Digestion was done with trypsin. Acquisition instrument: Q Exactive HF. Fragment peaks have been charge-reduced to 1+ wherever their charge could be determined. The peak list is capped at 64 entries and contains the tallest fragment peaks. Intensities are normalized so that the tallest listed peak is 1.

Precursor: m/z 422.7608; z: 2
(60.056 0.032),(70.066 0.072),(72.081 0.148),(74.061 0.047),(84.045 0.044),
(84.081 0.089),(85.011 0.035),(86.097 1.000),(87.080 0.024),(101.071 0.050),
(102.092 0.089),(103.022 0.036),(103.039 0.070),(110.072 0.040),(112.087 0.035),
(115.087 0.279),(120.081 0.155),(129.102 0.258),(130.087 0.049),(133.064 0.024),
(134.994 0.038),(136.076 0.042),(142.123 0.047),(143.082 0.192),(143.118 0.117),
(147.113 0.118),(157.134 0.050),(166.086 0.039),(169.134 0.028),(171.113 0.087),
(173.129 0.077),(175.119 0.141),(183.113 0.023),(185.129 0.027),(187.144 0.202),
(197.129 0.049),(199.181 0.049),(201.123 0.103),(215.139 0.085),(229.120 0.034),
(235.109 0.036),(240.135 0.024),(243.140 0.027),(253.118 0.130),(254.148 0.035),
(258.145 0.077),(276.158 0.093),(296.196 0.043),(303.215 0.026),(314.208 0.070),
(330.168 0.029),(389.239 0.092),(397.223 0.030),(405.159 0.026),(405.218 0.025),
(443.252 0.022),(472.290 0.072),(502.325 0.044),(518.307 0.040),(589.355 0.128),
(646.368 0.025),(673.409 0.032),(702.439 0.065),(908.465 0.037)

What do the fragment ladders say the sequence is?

Charge 2+ and m/z 422.7608 put the neutral mass of the precursor at 843.507 Da.

y ladder, starting at 19.018 for water plus a proton, read from the C-terminus:
y1 147.113: +128.095 = K
y2 276.158: +129.045 = E
y3 389.239: +113.081 = L/I
y4 502.325: +113.086 = L/I
y5 589.355: +87.030 = S
y6 702.439: +113.084 = L/I
Last y ion to whole peptide (MH+): 142.08 = possibly A + A

These singly charged ions give only part of the sequence: <gap 142.08>LSLLEK. L stands for leucine or isoleucine, which have the same mass.

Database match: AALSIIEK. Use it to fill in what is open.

- AA: calculated 142.074, observed 142.08
The peptide's calculated mass is 843.507 Da.

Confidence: 0.99
Fragment matches:
- 84.05: immonium E-H2O
- 84.08: immonium K-NH3
- 86.10: immonium L/I
- 115.09: a2
- 129.10: y1-H2O
- 130.09: y1-NH3
- 143.08: b2
- 147.11: y1
- 258.15: y2-H2O
- 276.16: y2
- 296.20: internal-LSI-H2O
- 314.21: internal-LSI
- 389.24: y3
- 443.25: internal-SIIE
- 502.33: y4
- 589.36: y5
- 702.44: y6